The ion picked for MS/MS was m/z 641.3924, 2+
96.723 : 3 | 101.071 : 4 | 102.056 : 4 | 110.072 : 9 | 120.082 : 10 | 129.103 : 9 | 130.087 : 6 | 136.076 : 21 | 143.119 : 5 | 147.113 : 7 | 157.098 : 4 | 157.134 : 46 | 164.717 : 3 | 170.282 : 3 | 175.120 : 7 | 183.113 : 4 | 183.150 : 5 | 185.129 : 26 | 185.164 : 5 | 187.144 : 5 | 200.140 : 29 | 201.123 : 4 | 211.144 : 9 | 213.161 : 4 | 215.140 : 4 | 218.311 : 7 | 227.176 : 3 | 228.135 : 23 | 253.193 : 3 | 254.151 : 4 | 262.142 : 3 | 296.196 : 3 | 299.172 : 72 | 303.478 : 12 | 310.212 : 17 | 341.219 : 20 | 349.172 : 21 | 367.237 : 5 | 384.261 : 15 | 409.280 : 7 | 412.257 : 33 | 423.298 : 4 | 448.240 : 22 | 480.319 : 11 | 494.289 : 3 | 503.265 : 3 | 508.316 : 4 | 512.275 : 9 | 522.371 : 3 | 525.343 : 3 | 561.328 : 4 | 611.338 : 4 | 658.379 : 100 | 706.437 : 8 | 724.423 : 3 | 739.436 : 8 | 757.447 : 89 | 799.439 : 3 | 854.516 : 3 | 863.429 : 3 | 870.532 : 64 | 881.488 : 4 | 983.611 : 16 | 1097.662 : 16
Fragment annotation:
- y1-H2O+, 129.103
- y1-NH3+, 130.087
- y1+, 147.113
- a2+, 157.134
- internal-PI-CO, 183.150
- b2+, 185.129
- internal-IV-CO, 185.164
- internal-LN-CO, 200.140
- internal-PI, 211.144
- internal-IV, 213.161
- internal-LI, 227.176
- internal-LN, 228.135
- y2+, 262.142
- b3+, 299.172
- internal-IVP, 310.212
- internal-LNL, 341.219
- y3+, 349.172
- a4+, 384.261
- internal-VPIV, 409.280
- b4+, 412.257
- internal-LIVP, 423.298
- y4+, 448.240
- b5-NH3+, 508.316
- internal-PIVSD, 512.275
- b5+, 525.343
- y5+, 561.328
- y6+, 658.379
- y7-H2O+, 739.436
- y7+, 757.447
- y8+, 870.532
- y9+, 983.611
- y10+, 1097.662
Top candidate: ALNLIVPIVSDK (prob. 99%)
Share of listed intensity explained: 80% | Backbone bonds with an ion: 10 of 11 | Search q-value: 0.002 | Source protein: Protein purity of essence (poe, Q9VLT5) | Residues: 1230-1241 | Taxon: Drosophila melanogaster | Neutral mass: 1280.770 Da | Residues the ladder does not order: A1-L2

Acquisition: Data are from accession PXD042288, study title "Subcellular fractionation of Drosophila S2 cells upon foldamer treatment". Organism of origin: Drosophila melanogaster. Experimental condition: material: cultured cells; medium: Schneider's Drosophila medium; time: 48 h. Proteolysis: trypsin. How were the spectra acquired? On Q Exactive HF, using HCD.